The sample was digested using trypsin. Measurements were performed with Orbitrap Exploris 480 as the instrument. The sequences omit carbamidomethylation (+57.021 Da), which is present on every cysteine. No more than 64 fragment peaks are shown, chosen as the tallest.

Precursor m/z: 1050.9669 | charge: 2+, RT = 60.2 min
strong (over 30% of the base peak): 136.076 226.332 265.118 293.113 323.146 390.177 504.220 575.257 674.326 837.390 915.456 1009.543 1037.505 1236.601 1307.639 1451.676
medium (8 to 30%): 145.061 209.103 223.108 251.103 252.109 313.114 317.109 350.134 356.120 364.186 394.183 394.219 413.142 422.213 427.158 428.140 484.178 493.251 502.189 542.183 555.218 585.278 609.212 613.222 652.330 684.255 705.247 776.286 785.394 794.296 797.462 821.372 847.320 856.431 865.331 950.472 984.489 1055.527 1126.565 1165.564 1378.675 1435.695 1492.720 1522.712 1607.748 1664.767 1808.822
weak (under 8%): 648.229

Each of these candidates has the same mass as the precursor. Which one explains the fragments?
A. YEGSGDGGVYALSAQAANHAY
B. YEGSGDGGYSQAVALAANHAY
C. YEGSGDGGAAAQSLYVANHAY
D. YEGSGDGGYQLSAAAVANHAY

Choose C, YEGSGDGGAAAQSLYVANHAY. A count of matched b and y ions gives 12 for A, 12 for B, 21 for C and 13 for D.

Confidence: high, 99%
Assignments: 136.076 [Imm-Y]; 145.061 [int(GS)]; 209.103 [int(HA)]; 252.109 [int(NH)]; 265.118 [a2]; 293.113 [b2]; 317.109 [int(GSGD)]; 323.146 [int(ANH)]; 350.134 [b3]; 364.186 [int(SLY)]; 390.177 [y3]; 394.183 [int(ANHA)]; 422.213 [int(VANH)]; 504.220 [y4]; 575.257 [y5]; 609.212 [b6]; 648.229 [b7-H2O]; 674.326 [y6]; 705.247 [b8-H2O]; 776.286 [b9-H2O]; 794.296 [b9]; 837.390 [y7]; 847.320 [b10-H2O]; 865.331 [b10]; 950.472 [y8]; 1037.505 [y9]; 1165.564 [y10]; 1236.601 [y11]; 1307.639 [y12]; 1378.675 [y13]; 1435.695 [y14]; 1492.720 [y15]; 1607.748 [y16]; 1664.767 [y17]; 1808.822 [y19]